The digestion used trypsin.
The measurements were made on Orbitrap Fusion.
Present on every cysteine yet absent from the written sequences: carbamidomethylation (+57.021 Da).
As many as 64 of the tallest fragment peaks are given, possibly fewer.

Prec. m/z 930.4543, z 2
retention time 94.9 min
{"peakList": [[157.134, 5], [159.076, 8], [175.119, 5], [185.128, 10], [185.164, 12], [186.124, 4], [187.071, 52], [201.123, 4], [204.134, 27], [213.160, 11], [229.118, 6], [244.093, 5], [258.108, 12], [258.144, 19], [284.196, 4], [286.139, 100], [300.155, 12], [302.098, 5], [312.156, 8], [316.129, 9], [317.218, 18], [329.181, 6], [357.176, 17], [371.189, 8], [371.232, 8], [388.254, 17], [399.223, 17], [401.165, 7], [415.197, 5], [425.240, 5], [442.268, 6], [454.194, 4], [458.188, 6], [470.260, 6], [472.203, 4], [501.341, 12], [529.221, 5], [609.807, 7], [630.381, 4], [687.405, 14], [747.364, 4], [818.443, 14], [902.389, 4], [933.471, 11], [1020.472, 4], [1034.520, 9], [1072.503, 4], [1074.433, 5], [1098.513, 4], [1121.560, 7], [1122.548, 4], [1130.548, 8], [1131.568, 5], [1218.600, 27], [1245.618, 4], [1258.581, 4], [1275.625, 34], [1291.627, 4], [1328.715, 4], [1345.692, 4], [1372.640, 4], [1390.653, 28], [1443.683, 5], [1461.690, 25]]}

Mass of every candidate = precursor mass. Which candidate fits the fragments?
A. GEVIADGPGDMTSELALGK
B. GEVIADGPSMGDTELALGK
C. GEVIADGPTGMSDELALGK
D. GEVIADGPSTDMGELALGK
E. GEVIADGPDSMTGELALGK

D = GEVIADGPSTDMGELALGK.

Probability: 99%
Peak labels: 157.134 = IA-CO internal | 159.076 = a2 | 185.128 = IA internal | 185.164 = VI-CO internal | 186.124 = y2-H2O | 187.071 = b2 | 201.123 = EV-CO internal | 204.134 = y2 | 213.160 = VI internal | 229.118 = EV internal | 244.093 = ADG internal | 258.144 = a3 | 284.196 = VIA internal | 286.139 = b3 | 300.155 = IAD internal | 317.218 = y3 | 357.176 = IADG internal | 371.189 = GELA internal | 371.232 = y4-NH3 | 388.254 = y4 | 399.223 = b4 | 401.165 = PSTD internal | 442.268 = a5 | 470.260 = b5 | 501.341 = y5 | 609.807 = y12 2+ | 630.381 = y6 | 687.405 = y7 | 818.443 = y8 | 933.471 = y9 | 1034.520 = y10 | 1218.600 = y12 | 1275.625 = y13 | 1372.640 = y14-H2O | 1390.653 = y14 | 1443.683 = y15-H2O | 1461.690 = y15